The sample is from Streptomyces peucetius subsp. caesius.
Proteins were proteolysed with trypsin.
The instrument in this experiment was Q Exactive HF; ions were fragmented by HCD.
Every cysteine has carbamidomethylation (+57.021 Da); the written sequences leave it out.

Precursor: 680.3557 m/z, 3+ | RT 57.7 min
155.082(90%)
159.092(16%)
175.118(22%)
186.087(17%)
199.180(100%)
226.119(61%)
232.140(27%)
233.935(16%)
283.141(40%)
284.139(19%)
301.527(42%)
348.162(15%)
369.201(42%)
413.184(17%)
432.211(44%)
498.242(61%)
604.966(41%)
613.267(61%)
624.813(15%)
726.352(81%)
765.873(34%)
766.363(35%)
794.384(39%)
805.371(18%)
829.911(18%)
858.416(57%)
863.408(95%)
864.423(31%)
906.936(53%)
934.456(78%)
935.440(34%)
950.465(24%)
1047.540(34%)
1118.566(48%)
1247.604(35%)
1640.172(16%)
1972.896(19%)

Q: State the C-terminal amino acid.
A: R, arginine.

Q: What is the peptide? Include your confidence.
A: ILPGAGPWEALAHLDEHGR
Assignment confidence: confident, 99%

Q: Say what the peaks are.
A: 155.08 -> int PG; 159.09 -> immonium W; 175.12 -> y1; 186.09 -> int GAG; 199.18 -> a2; 226.12 -> int PGA; 232.14 -> y2; 283.14 -> int PGAG; 284.14 -> int PW; 369.20 -> y3; 413.18 -> int PWE; 432.21 -> y7++; 498.24 -> y4; 604.97 -> y17+++; 613.27 -> y5; 726.35 -> y6; 765.87 -> y13++; 794.38 -> y14++; 829.91 -> y15++; 858.42 -> y16++; 863.41 -> y7; 906.94 -> y17++; 934.46 -> y8; 1047.54 -> y9; 1118.57 -> y10; 1247.60 -> y11